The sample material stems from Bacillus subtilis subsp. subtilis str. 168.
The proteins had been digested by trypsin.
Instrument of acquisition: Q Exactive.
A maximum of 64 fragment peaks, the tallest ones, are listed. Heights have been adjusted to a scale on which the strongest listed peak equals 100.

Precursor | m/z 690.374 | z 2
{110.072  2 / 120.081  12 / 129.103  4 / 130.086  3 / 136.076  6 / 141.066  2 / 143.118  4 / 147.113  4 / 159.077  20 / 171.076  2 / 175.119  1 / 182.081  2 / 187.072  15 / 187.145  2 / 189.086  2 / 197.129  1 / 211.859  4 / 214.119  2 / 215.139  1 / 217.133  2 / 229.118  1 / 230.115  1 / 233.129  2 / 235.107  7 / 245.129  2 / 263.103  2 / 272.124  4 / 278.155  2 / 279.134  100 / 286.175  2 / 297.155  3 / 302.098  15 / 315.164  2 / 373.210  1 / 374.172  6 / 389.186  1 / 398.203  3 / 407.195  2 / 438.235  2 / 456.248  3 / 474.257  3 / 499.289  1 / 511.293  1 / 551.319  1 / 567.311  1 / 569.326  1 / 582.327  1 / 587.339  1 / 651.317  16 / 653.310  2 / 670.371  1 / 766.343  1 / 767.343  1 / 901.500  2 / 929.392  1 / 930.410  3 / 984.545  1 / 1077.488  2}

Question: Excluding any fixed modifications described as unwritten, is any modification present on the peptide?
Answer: None.

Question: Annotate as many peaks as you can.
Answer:
- 182.081: y1
- 279.134: y2
- 189.086: b2
- 474.257: b5
- 587.339: b6
- 901.500: b9
- 171.076: b2-H2O
- 272.124: b3-H2O
- 456.248: b5-H2O
- 569.326: b6-H2O
- 670.371: b7-H2O
- 187.145: internal TI-CO
- 197.129: internal VP
- 214.119: internal NV
- 215.139: internal TI
- 286.175: internal TIA
- 297.155: internal TNV-H2O
- 315.164: internal TNV
- 373.210: internal STIA
- 136.076: Y immonium

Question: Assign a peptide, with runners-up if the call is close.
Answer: TSTIALTNVTVPY
Confidence: 0.99
Next best: n/a

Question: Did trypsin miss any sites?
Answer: None were missed.

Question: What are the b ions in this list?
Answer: b2, b5, b6 and b9.

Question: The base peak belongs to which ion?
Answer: Peak at m/z 279.134, assigned y2: the last 2 residues (PY), charge 1+.